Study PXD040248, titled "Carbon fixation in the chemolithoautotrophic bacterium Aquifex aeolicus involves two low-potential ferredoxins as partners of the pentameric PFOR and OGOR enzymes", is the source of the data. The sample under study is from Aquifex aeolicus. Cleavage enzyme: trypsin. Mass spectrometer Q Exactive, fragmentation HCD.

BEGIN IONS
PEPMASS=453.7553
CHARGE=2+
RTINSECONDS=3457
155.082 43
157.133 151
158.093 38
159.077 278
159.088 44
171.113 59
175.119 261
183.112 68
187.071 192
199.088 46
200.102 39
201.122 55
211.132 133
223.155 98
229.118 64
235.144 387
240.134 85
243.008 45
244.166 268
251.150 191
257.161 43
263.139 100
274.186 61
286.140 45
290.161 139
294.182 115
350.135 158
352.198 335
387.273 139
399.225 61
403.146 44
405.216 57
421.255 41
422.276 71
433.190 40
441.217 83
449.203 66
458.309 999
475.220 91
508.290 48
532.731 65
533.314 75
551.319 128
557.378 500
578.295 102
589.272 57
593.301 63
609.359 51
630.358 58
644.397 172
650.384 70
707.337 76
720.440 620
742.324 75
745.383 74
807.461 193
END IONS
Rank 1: GEYVAIVR
Reliability: 99%
Mods: none; Calculated mass: 905.4971 Da; Precursor mass error: -1.1 ppm; Bonds covered: 6 of 7; Protein match: Glycine--tRNA ligase beta subunit (glyS, O67898); Precursor neutral mass: 905.496 Da; Order taken from the database: G1-E2
Peak labels: 175.119 [y1], 274.186 [y2], 387.273 [y3], 458.309 [y4], 557.378 [y5], 720.440 [y6], 187.071 [b2], 350.135 [b3], 449.203 [b4], 158.093 [y1-NH3], 257.161 [y2-NH3], 159.077 [a2], 171.113 [internal-VA], 235.144 [internal-YV-CO], 263.139 [internal-YV]
Further peaks fit a co-eluting peptide: HLTPEEVEKFK/3 at m/z 452.91, with 251.150 [b2], 294.182 [y2], 352.198 [b3], 422.276 [y3], 551.319 [y4], 578.295 [b5], 650.384 [y5], 707.337 [b6]